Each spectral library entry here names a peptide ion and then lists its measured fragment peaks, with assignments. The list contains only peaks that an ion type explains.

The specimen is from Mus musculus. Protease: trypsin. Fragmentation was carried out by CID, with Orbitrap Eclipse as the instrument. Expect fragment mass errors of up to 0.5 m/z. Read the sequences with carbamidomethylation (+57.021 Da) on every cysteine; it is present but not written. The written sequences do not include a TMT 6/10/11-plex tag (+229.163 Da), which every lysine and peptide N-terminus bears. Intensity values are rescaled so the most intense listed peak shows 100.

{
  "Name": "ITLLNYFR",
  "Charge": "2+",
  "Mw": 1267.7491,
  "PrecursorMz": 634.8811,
  "peaks": [[343.3,26.1,"b(1)"],[444.4,19.2,"b(2)"],[557.5,36.0,"b(3)"],[625.9,100.0,"parent-H2O(2+)"],[652.6,64.4,"b(4)-H2O"],[712.5,16.1,"y(5)"],[784.6,42.3,"b(5)"],[825.4,17.0,"y(6)"],[926.6,69.7,"y(7)"],[947.6,41.4,"b(6)"],[1094.6,24.9,"b(7)"]]
}
Confidence: 0.99

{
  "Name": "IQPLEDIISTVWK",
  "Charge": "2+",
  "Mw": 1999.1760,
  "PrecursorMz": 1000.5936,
  "peaks": [[376.3,35.8,"y(1)"],[471.3,54.4,"b(2)"],[562.4,30.3,"y(2)"],[762.3,34.9,"y(4)"],[849.5,36.7,"y(5)"],[925.8,100.0,"b(6)"],[962.4,40.8,"y(6)"],[963.4,24.9,"y(6) isotope"],[1075.5,26.0,"y(7)"],[1151.8,28.1,"b(8)"],[1190.6,20.7,"y(8)"],[1238.6,26.6,"b(9)"],[1420.9,24.5,"b(11)-H2O"],[1529.9,77.1,"y(11)"],[1624.9,28.5,"b(12)"],[1658.0,22.6,"y(12)"]]
}
Confidence: 0.99

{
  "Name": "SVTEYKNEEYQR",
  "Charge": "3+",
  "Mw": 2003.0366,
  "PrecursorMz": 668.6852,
  "peaks": [[466.2,35.9,"y(3)"],[583.8,35.4,"b(6)(2+)"],[618.4,23.7,"a(4)"],[628.3,32.4,"b(4)-H2O"],[641.1,22.3,"b(7)(2+)"],[679.9,57.0,"y(8)(2+)"],[705.2,53.9,"b(8)(2+)"],[769.9,82.9,"b(9)(2+)"],[851.5,76.4,"b(10)(2+)"],[915.6,100.0,"b(11)(2+)"],[1178.6,24.9,"y(7)-NH3"]]
}
Confidence: 0.99

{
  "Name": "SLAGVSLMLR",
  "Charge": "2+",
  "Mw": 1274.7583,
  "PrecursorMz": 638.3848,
  "peaks": [[317.2,11.3,"b(1)"],[430.2,21.8,"b(2)"],[473.4,100.0,"a(3)"],[501.4,12.2,"b(3)"],[558.4,12.4,"b(4)"],[619.3,29.8,"y(5)"],[629.4,59.0,"parent-H2O(2+)"],[657.3,19.9,"b(5)"],[744.3,17.6,"b(6)"],[846.4,18.9,"y(8)"],[857.6,19.4,"b(7)"],[959.5,20.6,"y(9)"],[988.4,25.0,"b(8)"],[1101.6,20.0,"b(9)"]]
}
Confidence: 0.99

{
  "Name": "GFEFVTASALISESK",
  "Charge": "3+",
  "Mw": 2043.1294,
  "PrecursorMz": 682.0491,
  "peaks": [[376.4,63.4,"y(1)"],[377.4,8.8,"y(1) isotope"],[463.3,66.4,"y(2)"],[464.4,13.9,"y(2) isotope"],[525.9,19.5,"b(8)-H2O(2+)"],[561.4,89.6,"b(9)-H2O(2+)"],[568.0,9.8,"y(9)(2+)"],[570.4,44.4,"b(9)(2+)"],[592.3,30.9,"y(3)"],[593.3,9.1,"y(3) isotope"],[617.9,8.8,"b(10)-H2O(2+)"],[626.9,100.0,"b(10)(2+)"],[727.0,65.7,"b(12)(2+)"],[782.5,58.4,"b(13)-H2O(2+)"],[791.3,11.6,"b(13)(2+) or b(5)-H2O"],[809.4,9.4,"b(5)"],[834.8,42.3,"b(14)(2+)"],[1139.6,8.5,"b(9)"]]
}
Confidence: 0.99

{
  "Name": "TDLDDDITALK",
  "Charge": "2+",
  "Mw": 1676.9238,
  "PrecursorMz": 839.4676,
  "peaks": [[376.3,55.1,"y(1)"],[446.3,65.3,"b(2)"],[447.2,16.2,"b(2) isotope"],[489.3,22.5,"y(2)"],[560.3,30.1,"y(3) or y(8)(2+)"],[661.4,32.2,"y(4)"],[662.5,13.5,"y(4) isotope"],[674.4,76.8,"b(4)"],[675.4,16.1,"b(4) isotope"],[774.5,89.3,"y(5)"],[789.3,100.0,"b(5)"],[790.4,49.4,"b(5) isotope"],[830.9,54.2,"parent-H2O(2+)"],[889.6,83.2,"y(6)"],[890.7,49.1,"y(6) isotope"],[904.4,80.3,"b(6)"],[1004.5,56.2,"y(7)"],[1005.6,35.1,"y(7) isotope"],[1017.6,22.3,"b(7)"],[1018.5,15.9,"b(7) isotope"],[1119.6,42.6,"y(8)"],[1120.5,22.9,"y(8) isotope"],[1232.7,38.0,"y(9)"],[1302.7,27.8,"b(10)"],[1303.7,19.6,"b(10) isotope"]]
}
Confidence: 0.99